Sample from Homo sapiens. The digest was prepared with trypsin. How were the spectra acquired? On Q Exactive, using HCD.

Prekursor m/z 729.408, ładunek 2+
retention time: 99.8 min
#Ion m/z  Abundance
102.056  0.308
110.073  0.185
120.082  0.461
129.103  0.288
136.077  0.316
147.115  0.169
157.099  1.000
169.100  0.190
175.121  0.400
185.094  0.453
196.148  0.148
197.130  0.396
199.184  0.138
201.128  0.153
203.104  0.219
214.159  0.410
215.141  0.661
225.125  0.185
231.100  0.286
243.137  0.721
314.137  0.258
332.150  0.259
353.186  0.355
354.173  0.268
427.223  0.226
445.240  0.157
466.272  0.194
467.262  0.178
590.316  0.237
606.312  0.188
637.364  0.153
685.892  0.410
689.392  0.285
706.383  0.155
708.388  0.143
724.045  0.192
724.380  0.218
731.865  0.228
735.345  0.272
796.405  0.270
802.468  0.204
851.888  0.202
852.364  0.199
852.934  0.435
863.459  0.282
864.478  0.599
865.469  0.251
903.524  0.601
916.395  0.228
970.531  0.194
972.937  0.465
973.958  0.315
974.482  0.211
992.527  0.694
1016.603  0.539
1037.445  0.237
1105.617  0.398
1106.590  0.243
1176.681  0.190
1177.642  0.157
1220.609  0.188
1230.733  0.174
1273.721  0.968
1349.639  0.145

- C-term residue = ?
  Arginine (R)

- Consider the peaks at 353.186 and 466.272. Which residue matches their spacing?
  Delta = 113.086; match: leucine or isoleucine (L/I) (residue mass 113.084).

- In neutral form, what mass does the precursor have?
  1456.801 Da, which is the difference m/z − 1.00728 multiplied by 2.

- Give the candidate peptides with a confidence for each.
  #1 SPPALQGYVAWLR | 0.99

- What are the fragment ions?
  y1+ 175.121, y7+ 864.478, y9+ 1105.617, y11+ 1273.721, y11++ 637.364, y12++ 685.892, b2+ 185.094, b4+ 353.186, b5+ 466.272, b8-H2O+ 796.405, a2+ 157.099, imm Y 136.077

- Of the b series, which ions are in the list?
  b2, b4 and b5.

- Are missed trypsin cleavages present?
  Missed sites: 0.

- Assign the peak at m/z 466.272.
  What appears at m/z 466.272 is b5+, namely the first 5 residues (SPPAL), charge 1+.

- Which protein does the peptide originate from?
  Myb-binding protein 1A (MYBBP1A, Q9BQG0), residues 399 to 411.